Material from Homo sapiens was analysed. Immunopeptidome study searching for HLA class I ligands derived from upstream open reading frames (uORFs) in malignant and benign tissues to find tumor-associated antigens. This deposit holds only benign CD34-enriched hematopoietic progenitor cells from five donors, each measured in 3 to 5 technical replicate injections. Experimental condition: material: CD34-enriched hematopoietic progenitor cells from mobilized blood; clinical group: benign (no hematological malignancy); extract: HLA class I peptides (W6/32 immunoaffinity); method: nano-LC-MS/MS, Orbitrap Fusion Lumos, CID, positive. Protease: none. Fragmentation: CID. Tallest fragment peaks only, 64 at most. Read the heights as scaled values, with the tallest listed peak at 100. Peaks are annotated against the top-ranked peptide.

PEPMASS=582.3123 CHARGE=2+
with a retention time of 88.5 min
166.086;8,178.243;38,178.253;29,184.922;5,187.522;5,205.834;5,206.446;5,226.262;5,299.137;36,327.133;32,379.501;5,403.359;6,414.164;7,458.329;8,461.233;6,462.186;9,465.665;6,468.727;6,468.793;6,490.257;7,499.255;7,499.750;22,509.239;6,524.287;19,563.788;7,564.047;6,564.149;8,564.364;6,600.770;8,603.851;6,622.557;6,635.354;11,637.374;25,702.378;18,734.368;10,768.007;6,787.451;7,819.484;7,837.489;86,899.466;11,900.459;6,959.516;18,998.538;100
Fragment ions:
166.086 → y1
299.137 → a2
327.133 → b2
414.164 → b3
509.239 → b4-H2O
524.287 → y4
637.374 → y5
819.484 → y7-H2O
837.489 → y7
899.466 → b7
998.538 → b8
Best hit: YYSLIKMVF
Assignment confidence: 99%
Modifications: none | Calculated mass: 1162.6097 Da | Explained intensity: 53% | Backbone bonds with an ion: 6 of 8 | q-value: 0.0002 | Source protein: E3 ubiquitin-protein ligase RNF213 (RNF213, Q63HN8) | Precursor neutral mass: 1162.610 Da | Residues whose order the peaks leave open: K6-M7